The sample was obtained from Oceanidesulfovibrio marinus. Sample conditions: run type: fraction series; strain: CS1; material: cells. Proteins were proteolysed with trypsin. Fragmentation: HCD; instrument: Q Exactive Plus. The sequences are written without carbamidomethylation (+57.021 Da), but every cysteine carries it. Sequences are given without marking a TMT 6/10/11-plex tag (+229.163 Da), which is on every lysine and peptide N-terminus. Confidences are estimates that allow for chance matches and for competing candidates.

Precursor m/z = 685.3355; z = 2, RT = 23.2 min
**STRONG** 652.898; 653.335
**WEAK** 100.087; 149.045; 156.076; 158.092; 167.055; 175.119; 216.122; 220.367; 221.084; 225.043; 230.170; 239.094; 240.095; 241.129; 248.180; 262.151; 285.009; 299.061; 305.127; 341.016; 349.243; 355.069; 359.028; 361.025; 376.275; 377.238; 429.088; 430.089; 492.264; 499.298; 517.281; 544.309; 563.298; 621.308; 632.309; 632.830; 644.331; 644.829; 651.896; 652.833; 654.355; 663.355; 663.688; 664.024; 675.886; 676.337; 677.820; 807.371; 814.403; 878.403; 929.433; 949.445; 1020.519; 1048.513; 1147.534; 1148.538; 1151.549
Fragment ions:
ion	m/z
y1 +R	175.119
y5	563.298
b1 +F	377.238
b2 +D	492.264
b3 +E	621.308
b5 +AD	807.371
b6 +A	878.403
b7 +A	949.445
b8 +V	1048.513
y1-NH3	158.092
y2-NH3	305.127
y5-CH4SO	499.298
y8-CH4SO	814.403
y9-CH4SO	929.433
a1	349.243
a8	1020.519
precursor-CH4SO++	653.335
intact tag	230.170
Peptide: FDEADAAVM[Oxidation]R
How sure: probable, 90%
Precursor mass error: +1.3 ppm; Share of listed intensity explained: 55%; Cleavages seen: 8 of 9; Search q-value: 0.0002; Precursor neutral mass: 1368.656 Da